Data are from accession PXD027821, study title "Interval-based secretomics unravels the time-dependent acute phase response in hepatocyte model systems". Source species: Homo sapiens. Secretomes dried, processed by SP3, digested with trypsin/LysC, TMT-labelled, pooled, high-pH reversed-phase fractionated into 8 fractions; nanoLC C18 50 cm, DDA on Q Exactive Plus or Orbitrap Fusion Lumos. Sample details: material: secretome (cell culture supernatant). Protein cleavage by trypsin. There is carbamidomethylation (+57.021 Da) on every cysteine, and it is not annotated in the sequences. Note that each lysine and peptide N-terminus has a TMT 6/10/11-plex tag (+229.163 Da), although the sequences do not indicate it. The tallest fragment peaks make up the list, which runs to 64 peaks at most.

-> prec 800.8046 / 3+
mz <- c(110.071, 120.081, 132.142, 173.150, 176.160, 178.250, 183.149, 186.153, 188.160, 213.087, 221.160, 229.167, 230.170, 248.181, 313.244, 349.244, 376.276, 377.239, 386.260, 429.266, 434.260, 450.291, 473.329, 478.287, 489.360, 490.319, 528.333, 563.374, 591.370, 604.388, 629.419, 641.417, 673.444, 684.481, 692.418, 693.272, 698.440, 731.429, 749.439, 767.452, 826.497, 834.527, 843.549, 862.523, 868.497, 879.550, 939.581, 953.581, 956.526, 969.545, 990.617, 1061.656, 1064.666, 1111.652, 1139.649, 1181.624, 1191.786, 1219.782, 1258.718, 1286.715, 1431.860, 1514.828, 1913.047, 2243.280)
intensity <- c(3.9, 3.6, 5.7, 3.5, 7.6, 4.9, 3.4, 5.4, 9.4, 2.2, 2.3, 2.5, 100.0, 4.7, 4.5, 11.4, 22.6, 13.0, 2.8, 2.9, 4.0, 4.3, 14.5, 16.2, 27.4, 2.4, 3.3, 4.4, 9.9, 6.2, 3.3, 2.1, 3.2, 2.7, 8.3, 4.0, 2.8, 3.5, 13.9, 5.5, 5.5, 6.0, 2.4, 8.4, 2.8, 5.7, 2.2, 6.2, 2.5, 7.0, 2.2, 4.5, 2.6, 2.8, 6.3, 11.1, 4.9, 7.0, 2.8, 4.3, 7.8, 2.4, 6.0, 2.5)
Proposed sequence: FTLTGLKPDTTYDIK (0.99)
PTMs: only the fixed ones | From protein: Receptor-type tyrosine-protein phosphatase F (PTPRF, P10586) | Protein positions: 973-987 | Organism: Homo sapiens | Observed mass: 2399.392 Da | Order not fixed by the main ion series: P8-D9
Annotation:
m/z 376.276: y_1
m/z 489.360: y_2
m/z 604.388: y_3
m/z 767.452: y_4
m/z 868.497: y_5
m/z 969.545: y_6
m/z 1181.624: y_8
m/z 377.239: b_1
m/z 478.287: b_2
m/z 591.370: b_3
m/z 692.418: b_4
m/z 749.439: b_5
m/z 862.523: b_6
m/z 1219.782: b_7
m/z 1431.860: b_9
m/z 956.526: b_13++
m/z 731.429: b_5-H2O
m/z 349.244: a_1
m/z 450.291: a_2
m/z 563.374: a_3
m/z 834.527: a_6
m/z 1191.786: a_7
m/z 213.087: int. PD
m/z 629.419: int. TGLK
m/z 693.272: int. PDTTYD
m/z 120.081: imm F
m/z 230.170: tag ion